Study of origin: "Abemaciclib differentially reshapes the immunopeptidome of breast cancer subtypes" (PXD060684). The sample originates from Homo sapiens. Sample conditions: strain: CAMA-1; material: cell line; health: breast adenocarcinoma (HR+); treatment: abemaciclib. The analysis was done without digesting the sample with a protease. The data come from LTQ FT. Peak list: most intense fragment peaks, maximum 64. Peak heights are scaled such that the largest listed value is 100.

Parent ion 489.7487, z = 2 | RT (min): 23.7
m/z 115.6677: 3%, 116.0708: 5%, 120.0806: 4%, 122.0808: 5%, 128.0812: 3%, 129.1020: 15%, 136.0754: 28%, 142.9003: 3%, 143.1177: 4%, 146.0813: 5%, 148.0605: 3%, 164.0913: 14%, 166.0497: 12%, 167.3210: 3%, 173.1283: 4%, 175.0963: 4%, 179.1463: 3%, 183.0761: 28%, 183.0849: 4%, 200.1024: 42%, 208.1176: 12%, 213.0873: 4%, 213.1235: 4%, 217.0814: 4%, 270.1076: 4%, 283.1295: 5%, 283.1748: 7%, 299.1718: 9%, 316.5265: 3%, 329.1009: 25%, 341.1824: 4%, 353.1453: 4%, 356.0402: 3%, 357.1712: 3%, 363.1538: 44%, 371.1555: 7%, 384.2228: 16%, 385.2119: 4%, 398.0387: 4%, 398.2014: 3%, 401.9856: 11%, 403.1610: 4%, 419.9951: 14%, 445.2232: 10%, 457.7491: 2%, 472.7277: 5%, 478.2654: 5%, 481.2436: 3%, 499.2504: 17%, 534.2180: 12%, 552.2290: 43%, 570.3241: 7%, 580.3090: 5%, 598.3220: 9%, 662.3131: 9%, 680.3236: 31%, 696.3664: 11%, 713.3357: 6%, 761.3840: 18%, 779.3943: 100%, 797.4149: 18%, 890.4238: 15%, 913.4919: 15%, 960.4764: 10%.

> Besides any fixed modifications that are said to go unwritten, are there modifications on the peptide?
No, there is none to report.

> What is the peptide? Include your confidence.
1. AQVKPDGTY 0.99

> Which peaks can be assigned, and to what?
779.3943 [y7], 552.2290 [y5], 200.1024 [b2], 680.3236 [y6], 183.0761 [b2-NH3], 136.0754 [Imm-Y], 797.4149 [b8], 761.3840 [y7-H2O], 890.4238 [y8-NH3], 534.2180 [y5-H2O], 696.3664 [b7], 445.2232 [y8-H2O++], 299.1718 [b3], 662.3131 [y6-H2O], 371.1555 [internal PDGT], 283.1295 [y2], 341.1824 [internal KPD], 270.1076 [internal PDG], 213.0873 [internal PD], 398.2014 [internal KPDG]

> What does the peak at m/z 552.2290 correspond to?
The peak at m/z 552.2290 belongs to y5, i.e. the last 5 residues (PDGTY), charge 1+.

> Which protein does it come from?
Peroxisomal acyl-coenzyme A oxidase 1 (ACOX1, Q15067), residues 257 to 265.

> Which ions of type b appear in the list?
b2, b3, b7 and b8.